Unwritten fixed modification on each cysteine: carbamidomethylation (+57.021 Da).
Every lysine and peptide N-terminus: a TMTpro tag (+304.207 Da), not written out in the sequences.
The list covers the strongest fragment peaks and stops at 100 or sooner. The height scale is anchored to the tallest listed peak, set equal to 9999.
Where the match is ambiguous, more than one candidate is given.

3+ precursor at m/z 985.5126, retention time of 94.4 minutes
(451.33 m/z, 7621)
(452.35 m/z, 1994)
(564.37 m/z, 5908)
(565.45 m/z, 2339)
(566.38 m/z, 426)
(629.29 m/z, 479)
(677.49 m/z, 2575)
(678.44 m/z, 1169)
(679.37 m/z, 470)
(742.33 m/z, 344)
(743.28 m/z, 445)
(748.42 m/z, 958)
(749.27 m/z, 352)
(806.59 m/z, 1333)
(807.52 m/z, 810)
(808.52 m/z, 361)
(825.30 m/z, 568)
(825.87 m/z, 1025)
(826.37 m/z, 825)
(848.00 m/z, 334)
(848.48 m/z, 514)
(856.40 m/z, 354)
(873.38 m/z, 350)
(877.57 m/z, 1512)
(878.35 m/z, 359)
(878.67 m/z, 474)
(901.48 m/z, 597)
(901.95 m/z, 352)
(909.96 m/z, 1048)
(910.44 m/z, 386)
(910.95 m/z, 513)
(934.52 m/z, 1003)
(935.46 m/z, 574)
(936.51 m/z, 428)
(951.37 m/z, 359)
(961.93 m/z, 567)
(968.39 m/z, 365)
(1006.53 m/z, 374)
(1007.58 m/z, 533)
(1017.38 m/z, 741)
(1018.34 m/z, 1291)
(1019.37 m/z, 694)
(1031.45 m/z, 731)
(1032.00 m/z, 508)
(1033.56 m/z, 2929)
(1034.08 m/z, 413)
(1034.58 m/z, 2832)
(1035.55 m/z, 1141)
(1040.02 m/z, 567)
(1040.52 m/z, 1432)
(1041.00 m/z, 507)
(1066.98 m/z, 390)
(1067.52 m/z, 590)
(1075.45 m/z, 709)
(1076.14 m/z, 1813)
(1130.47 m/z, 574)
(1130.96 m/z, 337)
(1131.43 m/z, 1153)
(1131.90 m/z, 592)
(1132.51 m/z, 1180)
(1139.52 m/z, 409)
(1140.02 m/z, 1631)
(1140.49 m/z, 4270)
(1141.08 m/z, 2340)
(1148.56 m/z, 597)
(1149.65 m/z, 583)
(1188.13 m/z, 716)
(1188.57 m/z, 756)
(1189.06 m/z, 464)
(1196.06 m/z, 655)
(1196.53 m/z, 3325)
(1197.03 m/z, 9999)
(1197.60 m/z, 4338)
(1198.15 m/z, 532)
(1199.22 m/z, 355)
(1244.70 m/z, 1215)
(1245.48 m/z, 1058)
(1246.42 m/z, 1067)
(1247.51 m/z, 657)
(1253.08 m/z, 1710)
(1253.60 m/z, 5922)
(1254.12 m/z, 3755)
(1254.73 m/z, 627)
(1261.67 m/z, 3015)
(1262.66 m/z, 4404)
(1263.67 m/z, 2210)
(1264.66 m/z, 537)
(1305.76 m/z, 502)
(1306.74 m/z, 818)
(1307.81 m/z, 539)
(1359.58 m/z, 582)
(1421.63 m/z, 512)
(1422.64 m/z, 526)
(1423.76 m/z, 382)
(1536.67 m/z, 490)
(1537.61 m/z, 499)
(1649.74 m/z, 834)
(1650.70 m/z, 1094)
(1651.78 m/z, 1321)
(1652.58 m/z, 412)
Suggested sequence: GVEGTWVDICNNPAMEAEILK 0.99
PTMs: only the fixed ones | Chemical formula: C117[13C]14H210N28[15N]4O40S2 | Theoretical neutral mass: 2953.5175 Da | Explained intensity: 35% | Cleavages seen: 13 of 20 | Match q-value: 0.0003 | From protein: Long-chain-fatty-acid--CoA ligase 4 (ACSL4, O60488) | Species: Homo sapiens | Neutral mass: 2953.516 Da | Residues the ladder does not order: G1-T5, P13-M15
Fragment annotation: [(451.33, "y1"), (452.35, "y1 iso1"), (564.37, "y2"), (565.45, "y2 iso1"), (677.49, "y3"), (678.44, "y3 iso1"), (748.42, "b5"), (749.27, "b5 iso1"), (806.59, "y4"), (807.52, "y4 iso1"), (825.87, "b12²⁺"), (877.57, "y5"), (934.52, "b6"), (935.46, "b6 iso1"), (1006.53, "y6"), (1033.56, "b7"), (1140.02, "b18²⁺"), (1148.56, "b8"), (1196.53, "b19²⁺"), (1253.08, "b20²⁺"), (1261.67, "b9"), (1305.76, "y9"), (1421.63, "b10"), (1422.64, "b10 iso1"), (1649.74, "b12")]

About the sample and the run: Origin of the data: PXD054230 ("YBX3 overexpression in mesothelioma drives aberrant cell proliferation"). The sample analysed here came from Homo sapiens. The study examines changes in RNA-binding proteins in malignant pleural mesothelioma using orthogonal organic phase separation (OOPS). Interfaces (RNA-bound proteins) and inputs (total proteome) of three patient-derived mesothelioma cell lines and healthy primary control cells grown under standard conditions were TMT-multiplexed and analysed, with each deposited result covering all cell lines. Conditions of this sample: material: cultured cells; mixed conditions: mesothelioma patient-derived cell lines 7T, 8T, 13T and healthy primary control cells. The enzyme used for digestion was trypsin. For these measurements the instrument was Orbitrap Fusion Lumos and fragmentation was done by CID. The fragment scans are low resolution (about ±0.5 m/z).